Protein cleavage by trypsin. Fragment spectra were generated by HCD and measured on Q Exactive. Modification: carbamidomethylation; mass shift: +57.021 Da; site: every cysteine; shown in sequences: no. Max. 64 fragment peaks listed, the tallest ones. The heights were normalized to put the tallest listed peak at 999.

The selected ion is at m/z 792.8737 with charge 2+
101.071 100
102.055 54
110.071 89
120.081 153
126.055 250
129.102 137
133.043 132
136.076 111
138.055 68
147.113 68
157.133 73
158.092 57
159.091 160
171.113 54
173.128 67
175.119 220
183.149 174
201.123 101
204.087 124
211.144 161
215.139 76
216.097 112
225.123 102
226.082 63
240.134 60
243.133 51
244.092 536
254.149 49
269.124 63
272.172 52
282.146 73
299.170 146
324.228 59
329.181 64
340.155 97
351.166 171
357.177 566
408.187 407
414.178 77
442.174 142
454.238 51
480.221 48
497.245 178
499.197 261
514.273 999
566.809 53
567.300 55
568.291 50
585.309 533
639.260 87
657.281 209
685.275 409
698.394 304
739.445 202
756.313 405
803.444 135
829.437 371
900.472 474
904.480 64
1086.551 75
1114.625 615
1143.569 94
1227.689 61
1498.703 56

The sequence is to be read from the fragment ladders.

For precursor m/z 792.8737 and charge 2+: neutral mass 1583.733 Da.

y series (read from the C-terminus; start 19.018, water plus a proton):
y1 175.119: +156.101 = R
y(n) 514.273: +339.154 = residues not identified by this step
y(n) 585.309: +71.036 = A
y(n) 698.394: +113.085 = L/I
y(n) 829.437: +131.043 = M
y(n) 900.472: +71.035 = A
y(n) 1086.551: +186.079 = W
y(n) 1143.569: +57.018 = G
The gap from the last y ion to the whole peptide (MH+) is 441.17, which corresponds to residues not identified by this step

The b ions, taken from the N-terminus, build up from a proton (1.007):
b(n) 225.123: +224.116 = residues not identified by this step
b(n) 282.146: +57.023 = G
b(n) 442.174: +160.028 = C(+57.02)
b(n) 499.197: +57.023 = G
b(n) 685.275: +186.078 = W
b(n) 756.313: +71.038 = A

Putting the steps together: <gap 224.116>GCGWAMLA<gap 339.154>R. This is not a full sequence. I and L are not distinguished.

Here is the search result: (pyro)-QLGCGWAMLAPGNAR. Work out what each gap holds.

224.116 Da is (pyro)-QL, whose residues add up to 224.116.
339.154 Da is PGNA, whose residues add up to 339.154.
Its calculated mass is 1583.734 Da, and the precursor gives 1583.733.

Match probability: 99%
What each peak is: 514.273 -> y5 | 585.309 -> y6 | 900.472 -> y9 | 685.275 -> b6 | 756.313 -> b7 | 829.437 -> y8 | 698.394 -> y7 | 499.197 -> b5 | 175.119 -> y1 | 657.281 -> a6 | 497.245 -> y5-NH3 | 159.091 -> imm(W) | 442.174 -> b4 | 133.043 -> imm(C(cam)) | 225.123 -> b2 | 101.071 -> imm(Q) | 1143.569 -> y11 | 414.178 -> a4 | 1086.551 -> y10 | 282.146 -> b3 | 269.124 -> internal PGN | 158.092 -> y1-NH3 | 171.113 -> internal LG | 254.149 -> a3